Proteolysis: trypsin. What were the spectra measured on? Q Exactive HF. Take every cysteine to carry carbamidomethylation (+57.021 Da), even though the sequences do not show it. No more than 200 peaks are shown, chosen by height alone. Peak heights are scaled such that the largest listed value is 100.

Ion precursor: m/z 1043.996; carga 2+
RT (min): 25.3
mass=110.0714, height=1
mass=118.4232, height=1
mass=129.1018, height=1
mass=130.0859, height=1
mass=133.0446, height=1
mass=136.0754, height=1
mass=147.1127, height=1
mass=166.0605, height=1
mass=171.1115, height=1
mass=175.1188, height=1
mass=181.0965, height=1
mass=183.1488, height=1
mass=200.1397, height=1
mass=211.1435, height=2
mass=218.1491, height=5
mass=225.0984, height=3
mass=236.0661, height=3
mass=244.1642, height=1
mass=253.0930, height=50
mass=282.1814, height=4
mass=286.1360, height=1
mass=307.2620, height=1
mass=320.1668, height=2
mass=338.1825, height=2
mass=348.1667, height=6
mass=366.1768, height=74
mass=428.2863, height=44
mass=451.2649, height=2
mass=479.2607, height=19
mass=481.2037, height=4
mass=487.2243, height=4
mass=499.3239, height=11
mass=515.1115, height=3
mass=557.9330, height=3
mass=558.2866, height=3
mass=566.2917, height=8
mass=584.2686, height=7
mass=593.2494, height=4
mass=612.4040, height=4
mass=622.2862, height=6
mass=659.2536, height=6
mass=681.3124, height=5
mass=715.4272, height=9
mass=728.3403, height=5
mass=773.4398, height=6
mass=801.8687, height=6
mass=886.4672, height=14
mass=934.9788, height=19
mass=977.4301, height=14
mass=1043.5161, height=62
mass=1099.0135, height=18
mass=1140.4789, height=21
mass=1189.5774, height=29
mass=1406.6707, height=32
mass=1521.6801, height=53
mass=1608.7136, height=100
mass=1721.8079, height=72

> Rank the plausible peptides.
1. DHIISN[Deamidated]ASCTTNCLAPLAK [confident]

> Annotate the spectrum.
110.0714 = immonium H, 129.1018 = y1-H2O, 130.0859 = y1-NH3, 147.1127 = y1, 183.1488 = internal PL-CO, 200.1397 = y2-H2O, 211.1435 = internal PL, 218.1491 = y2, 225.0984 = a2, 253.0930 = b2, 282.1814 = internal LAP, 338.1825 = a3, 348.1667 = b3-H2O, 366.1768 = b3, 428.2863 = y4, 451.2649 = a4, 479.2607 = b4, 499.3239 = y5, 566.2917 = b5, 612.4040 = y6, 681.3124 = b6, 886.4672 = y8, 1406.6707 = y13, 1521.6801 = y14, 1608.7136 = y15, 1721.8079 = y16

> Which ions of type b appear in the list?
b2, b3, b4, b5 and b6.